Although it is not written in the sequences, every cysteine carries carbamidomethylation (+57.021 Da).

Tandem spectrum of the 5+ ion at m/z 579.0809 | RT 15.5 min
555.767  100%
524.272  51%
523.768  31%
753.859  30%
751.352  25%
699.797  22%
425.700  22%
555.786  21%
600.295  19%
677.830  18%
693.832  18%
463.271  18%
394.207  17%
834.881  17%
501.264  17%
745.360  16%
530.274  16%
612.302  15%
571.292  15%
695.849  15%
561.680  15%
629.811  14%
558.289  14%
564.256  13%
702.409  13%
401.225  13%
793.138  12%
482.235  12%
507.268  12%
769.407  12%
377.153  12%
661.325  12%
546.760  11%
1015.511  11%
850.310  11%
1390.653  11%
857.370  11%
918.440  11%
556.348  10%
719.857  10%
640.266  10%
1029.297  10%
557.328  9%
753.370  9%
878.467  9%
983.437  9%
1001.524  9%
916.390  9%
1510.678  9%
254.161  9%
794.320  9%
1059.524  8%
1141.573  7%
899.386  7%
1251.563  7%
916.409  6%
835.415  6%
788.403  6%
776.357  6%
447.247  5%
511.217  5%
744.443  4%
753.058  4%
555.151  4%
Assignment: LISHLHDGQGTGSSDYIPRPYDSTM[+15.9949]K (strong, 90%)
Modified residues: oxidation on M25 | Molecular formula: C124H191N35O43S | Calculated monoisotopic mass: 2890.3556 Da | Precursor error: +4.3 ppm | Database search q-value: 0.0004 | Measured neutral mass: 2890.368 Da | Order not shown by the fragments: L1-Q9, G10-S14, P18-R19, P20-D22, S23-K26
Assigned peaks: 482.235 = y4; 857.370 = y7; 555.767 = y9^2; 612.302 = y10^2; 693.832 = y11^2; 751.352 = y12^2; 1001.524 = b9; 501.264 = b9^2; 1390.653 = b14; 695.849 = b14^2; 834.881 = b16^2; 523.768 = y9-CH4SO^2; 546.760 = y9-H2O^2; 1141.573 = b11-H2O; 571.292 = b11-H2O^2; 600.295 = b12-NH3^2

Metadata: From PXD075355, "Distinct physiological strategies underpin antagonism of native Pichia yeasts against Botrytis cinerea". The study covers Pichia kudriavzevii and Pichia kluyveri. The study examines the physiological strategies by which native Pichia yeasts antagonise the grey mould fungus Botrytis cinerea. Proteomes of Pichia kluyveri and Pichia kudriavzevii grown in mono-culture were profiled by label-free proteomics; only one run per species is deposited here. Sample conditions: material: cells from culture; treatment: mono-culture. Proteolytic enzyme: trypsin. The instrument in this experiment was timsTOF Pro.